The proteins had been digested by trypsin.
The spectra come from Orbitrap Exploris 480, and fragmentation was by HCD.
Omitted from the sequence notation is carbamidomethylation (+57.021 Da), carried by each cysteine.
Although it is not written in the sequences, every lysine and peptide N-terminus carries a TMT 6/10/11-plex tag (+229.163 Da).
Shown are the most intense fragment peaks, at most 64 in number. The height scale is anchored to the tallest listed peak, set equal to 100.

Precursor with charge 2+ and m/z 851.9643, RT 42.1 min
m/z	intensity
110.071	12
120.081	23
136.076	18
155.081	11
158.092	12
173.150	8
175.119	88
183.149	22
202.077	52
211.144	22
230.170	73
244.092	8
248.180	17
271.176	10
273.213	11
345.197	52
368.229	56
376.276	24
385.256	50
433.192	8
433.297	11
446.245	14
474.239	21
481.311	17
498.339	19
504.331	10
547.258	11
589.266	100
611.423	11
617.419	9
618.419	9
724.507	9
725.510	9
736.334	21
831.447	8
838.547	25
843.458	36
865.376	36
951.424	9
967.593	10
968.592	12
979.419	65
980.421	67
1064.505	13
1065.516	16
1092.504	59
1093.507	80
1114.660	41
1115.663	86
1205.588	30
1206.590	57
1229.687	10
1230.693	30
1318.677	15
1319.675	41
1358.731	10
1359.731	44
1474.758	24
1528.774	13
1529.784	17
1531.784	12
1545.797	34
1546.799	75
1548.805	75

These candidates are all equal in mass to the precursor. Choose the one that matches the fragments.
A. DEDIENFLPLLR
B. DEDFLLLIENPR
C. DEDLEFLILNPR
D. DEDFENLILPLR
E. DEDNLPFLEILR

Candidate D, DEDFENLILPLR.

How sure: confident, 99%
What each peak is: {"y1 +R": 175.119, "y3 +PL": 385.256, "y4 +L": 498.339, "y5 +I": 611.423, "y6 +L": 724.507, "y7 +N": 838.547, "y8 +E": 967.593, "y9 +F": 1114.660, "y10 +D": 1229.687, "y11 +E": 1358.731, "b1 +D": 345.197, "b2 +E": 474.239, "b3 +D": 589.266, "b4 +F": 736.334, "b5 +E": 865.376, "b6 +N": 979.419, "b7 +L": 1092.504, "b8 +I": 1205.588, "b9 +L": 1318.677, "y1-NH3": 158.092, "y2-NH3": 271.176, "y3-NH3": 368.229, "y4-NH3": 481.311, "a2": 446.245, "a6": 951.424, "a7": 1064.505, "parent-NH3++": 843.458, "int. LP-CO": 183.149, "int. LP": 211.144, "int. EN": 244.092, "imm F": 120.081, "tag ion": 230.170, "b6 M+1": 980.421, "a7 M+1": 1065.516, "b7 M+1": 1093.507}